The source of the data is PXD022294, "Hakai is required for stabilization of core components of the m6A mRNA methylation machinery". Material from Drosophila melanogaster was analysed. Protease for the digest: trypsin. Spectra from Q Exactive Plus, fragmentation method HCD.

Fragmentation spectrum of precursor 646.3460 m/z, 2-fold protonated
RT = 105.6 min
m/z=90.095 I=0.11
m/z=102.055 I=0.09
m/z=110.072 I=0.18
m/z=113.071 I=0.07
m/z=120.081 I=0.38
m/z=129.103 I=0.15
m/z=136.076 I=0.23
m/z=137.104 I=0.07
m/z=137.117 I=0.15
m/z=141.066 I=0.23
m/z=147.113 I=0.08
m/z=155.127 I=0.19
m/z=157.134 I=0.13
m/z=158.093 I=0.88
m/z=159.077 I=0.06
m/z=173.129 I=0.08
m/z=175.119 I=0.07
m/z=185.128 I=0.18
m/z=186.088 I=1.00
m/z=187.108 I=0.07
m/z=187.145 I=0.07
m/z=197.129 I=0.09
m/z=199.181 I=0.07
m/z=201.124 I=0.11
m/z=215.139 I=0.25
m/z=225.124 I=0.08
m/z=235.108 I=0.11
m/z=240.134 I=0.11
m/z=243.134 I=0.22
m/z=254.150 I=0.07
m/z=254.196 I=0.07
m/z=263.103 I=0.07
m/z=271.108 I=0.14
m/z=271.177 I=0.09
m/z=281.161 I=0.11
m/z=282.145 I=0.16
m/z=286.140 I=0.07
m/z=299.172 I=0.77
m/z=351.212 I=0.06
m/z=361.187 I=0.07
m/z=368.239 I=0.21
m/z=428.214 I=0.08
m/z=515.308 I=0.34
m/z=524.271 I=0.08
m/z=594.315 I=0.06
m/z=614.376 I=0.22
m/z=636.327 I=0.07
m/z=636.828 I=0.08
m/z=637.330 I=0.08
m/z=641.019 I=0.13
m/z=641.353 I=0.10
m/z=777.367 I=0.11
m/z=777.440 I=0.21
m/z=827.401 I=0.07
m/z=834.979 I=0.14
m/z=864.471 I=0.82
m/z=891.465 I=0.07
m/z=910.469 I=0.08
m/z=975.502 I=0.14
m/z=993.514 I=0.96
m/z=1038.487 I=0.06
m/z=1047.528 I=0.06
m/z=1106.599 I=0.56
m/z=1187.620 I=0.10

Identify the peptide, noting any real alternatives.
1) NALESYVFNVK[Label:13C(6)15N(2)] [0.99]

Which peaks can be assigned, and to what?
[(155.127, "y1"), (254.196, "y2"), (368.239, "y3"), (515.308, "y4"), (614.376, "y5"), (777.440, "y6"), (864.471, "y7"), (993.514, "y8"), (1106.599, "y9"), (186.088, "b2"), (299.172, "b3"), (428.214, "b4"), (1038.487, "b9"), (137.117, "y1-H2O"), (351.212, "y3-NH3"), (975.502, "y8-H2O"), (281.161, "b3-H2O"), (282.145, "b3-NH3"), (158.093, "a2"), (271.177, "a3"), (157.134, "internal AL-CO"), (185.128, "internal AL"), (215.139, "internal LE-CO"), (225.124, "internal LE-H2O"), (243.134, "internal LE"), (361.187, "internal VFN"), (102.055, "immonium E"), (120.081, "immonium F"), (136.076, "immonium Y")]